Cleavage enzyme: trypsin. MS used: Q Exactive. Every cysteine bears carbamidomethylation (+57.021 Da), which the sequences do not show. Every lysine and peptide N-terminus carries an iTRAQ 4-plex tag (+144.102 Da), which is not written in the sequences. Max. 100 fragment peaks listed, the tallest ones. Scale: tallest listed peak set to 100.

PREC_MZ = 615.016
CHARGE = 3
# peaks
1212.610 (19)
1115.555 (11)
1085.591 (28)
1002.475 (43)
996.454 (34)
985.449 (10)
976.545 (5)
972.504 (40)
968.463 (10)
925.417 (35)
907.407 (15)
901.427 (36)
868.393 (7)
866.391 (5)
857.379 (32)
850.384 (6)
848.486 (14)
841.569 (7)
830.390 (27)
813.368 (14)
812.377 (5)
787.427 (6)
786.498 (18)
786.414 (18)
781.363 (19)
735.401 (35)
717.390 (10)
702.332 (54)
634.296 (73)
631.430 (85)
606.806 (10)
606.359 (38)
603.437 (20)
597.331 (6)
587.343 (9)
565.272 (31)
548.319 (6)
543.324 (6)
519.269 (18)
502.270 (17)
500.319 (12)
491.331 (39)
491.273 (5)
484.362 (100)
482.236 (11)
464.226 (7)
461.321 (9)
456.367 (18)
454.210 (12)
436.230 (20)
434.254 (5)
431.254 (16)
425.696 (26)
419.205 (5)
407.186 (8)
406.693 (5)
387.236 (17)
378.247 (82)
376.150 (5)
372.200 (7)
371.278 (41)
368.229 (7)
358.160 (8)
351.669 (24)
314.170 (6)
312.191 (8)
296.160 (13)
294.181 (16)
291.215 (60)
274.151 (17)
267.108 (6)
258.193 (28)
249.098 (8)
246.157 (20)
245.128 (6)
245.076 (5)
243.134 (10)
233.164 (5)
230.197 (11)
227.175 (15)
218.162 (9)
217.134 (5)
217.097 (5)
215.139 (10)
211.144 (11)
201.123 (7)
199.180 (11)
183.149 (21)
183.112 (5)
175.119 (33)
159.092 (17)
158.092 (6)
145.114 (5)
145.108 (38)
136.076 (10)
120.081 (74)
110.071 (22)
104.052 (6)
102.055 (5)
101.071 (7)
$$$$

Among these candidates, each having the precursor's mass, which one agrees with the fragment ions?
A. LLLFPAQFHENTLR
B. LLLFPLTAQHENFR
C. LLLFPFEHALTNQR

LLLFPLTAQHENFR (B). The b and y ion matches total 9 for A, 16 for B and 8 for C.

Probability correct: 99%
Assigned peaks:
175.12,y(1)
436.23,y(3)
565.27,y(4)
702.33,y(5)
351.67,y(5)^2
830.39,y(6)
901.43,y(7)
1002.48,y(8)
1115.56,y(9)
1212.61,y(10)
606.81,y(10)^2
258.19,b(1)
371.28,b(2)
484.36,b(3)
631.43,b(4)
841.57,b(6)
158.09,y(1)-NH3
419.21,y(3)-NH3
812.38,y(6)-H2O
813.37,y(6)-NH3
406.69,y(6)-H2O^2
407.19,y(6)-NH3^2
985.45,y(8)-NH3
230.20,a(1)
456.37,a(3)
603.44,a(4)
294.18,internal-PLT-H2O
312.19,internal-PLT
101.07,imm(Q)
102.06,imm(E)
110.07,imm(H)
120.08,imm(F)
145.11,cleaved tag